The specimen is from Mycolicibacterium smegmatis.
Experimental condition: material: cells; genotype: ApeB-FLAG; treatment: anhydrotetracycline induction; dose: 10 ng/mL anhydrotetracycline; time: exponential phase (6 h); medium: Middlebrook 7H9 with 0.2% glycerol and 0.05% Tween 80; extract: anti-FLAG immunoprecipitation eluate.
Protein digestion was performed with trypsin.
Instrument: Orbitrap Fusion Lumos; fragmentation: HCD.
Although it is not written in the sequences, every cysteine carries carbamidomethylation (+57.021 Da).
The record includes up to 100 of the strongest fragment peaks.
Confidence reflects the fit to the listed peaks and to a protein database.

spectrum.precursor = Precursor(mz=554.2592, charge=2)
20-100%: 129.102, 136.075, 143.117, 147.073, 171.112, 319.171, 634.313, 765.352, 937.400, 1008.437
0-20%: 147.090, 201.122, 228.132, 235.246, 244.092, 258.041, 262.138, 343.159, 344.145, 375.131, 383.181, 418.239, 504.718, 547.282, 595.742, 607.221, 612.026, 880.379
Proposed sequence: VAGDMSEVGSR, probability 99%
Mods: none; Calculated monoisotopic mass: 1106.5026 Da; Cleavages seen: 8 of 10; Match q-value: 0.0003; From protein: Fatty acid synthase (MSMEI_4637, I7GCU8); Protein positions: 2245-2255; Taxon: Mycolicibacterium smegmatis; Observed mass: 1106.504 Da; Order taken from the database: G9-R11
Peak labels: 143.12 a2, 171.11 b2, 228.13 b3, 244.09 internal AGD, 319.17 y3, 343.16 b4, 375.13 internal AGDM, 383.18 y7++, 418.24 y4, 504.72 y10++, 547.28 y5, 634.31 y6, 765.35 y7, 880.38 y8, 937.40 y9, 1008.44 y10